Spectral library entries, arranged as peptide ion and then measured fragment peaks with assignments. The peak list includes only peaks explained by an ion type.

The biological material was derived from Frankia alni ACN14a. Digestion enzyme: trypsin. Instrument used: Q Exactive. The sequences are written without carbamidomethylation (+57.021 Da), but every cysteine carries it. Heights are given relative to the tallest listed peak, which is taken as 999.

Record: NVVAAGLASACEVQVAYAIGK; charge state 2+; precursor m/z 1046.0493
186.124	863	a2
204.134	451	y2
214.119	999	b2
242.150	133	int(VAA)
285.192	146	a3
313.187	934	b3
317.218	292	y3
384.222	507	b4
388.255	441	y4
455.259	241	b5
495.256	269	b6-NH3
512.283	339	b6
551.319	402	y5
608.342	186	b7-NH3
622.356	524	y6
625.368	271	b7
696.406	213	b8
721.425	235	y7
849.484	230	y8
948.555	160	y9
1237.627	335	y11
1308.661	273	y12
1395.694	533	y13
1466.732	460	y14
1636.839	274	y16
1707.875	142	y17
1778.926	121	y18
Assignment confidence: confident, 99%

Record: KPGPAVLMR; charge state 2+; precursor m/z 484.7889
70.066	999	imm. P
72.081	270	imm. V
84.081	887	imm. K-NH3
86.097	978	imm. L/I
112.088	170	imm. R-NH3
158.092	140	y1-NH3
175.119	906	y1
343.705	136	y6^2+
412.232	234	y8-NH3^2+
420.741	263	y8^2+
475.784	141	precursor-H2O^2+
686.403	156	y6
743.424	307	y7
840.477	425	y8
Assignment confidence: confident, 99%

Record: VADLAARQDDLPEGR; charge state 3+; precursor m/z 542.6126
143.118	511	a2
171.113	458	b2
175.119	387	y1
232.140	313	y2
286.140	279	b3
371.193	102	int(ADLA)
458.236	292	y4
571.319	557	y5
578.788	184	y10^2+
614.308	431	y11^2+
670.850	530	y12^2+
686.345	117	y6
728.364	999	y13^2+
763.881	696	y14^2+
Assignment confidence: confident, 99%